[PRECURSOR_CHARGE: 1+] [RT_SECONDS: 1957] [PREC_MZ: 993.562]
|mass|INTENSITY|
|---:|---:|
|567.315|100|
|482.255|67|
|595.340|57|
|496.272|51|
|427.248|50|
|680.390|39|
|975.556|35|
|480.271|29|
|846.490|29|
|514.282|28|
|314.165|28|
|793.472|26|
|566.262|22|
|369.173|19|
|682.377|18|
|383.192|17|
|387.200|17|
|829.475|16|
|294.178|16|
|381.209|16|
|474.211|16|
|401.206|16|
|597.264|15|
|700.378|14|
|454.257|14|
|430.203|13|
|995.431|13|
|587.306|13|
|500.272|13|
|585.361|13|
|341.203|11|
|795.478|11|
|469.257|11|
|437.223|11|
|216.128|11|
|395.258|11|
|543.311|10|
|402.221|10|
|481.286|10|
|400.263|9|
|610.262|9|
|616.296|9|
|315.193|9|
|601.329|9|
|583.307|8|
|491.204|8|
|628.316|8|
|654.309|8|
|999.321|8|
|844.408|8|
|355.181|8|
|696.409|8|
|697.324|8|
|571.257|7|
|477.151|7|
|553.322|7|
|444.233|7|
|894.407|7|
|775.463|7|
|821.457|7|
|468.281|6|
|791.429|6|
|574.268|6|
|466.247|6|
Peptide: AELISVSKF
Est. probability: 99%
PTMs: none; Molecular formula: C46H76N10O14; Calculated monoisotopic mass: 992.5542 Da; Share of listed intensity explained: 35%; Bond coverage: 6 of 8; Organism: Homo sapiens; Measured neutral mass: 992.555 Da; Order taken from the database: A1-E2, K8-F9
Fragment annotation:
- y2 +KF, 294.18
- y3 +S, 381.21
- y4 +V, 480.27
- y6 +IS, 680.39
- y7 +L, 793.47
- b3 +AEL, 314.17
- b4 +I, 427.25
- b5 +S, 514.28
- b7 +VS, 700.38
- y7-H2O, 775.46
- b5-H2O, 496.27
- b6-H2O, 595.34
- b7-H2O, 682.38
- internal-SK, 216.13

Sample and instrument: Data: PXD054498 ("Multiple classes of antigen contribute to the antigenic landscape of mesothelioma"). This one is from Homo sapiens. Experimental condition: material: pleural effusion cells; clinical group: epithelioid malignant pleural mesothelioma; extract: HLA class I peptides (W6/32 immunoprecipitation). Peptides analyzed as is, no protease digest. For these measurements the instrument was Bruker Daltonics timsTOF series.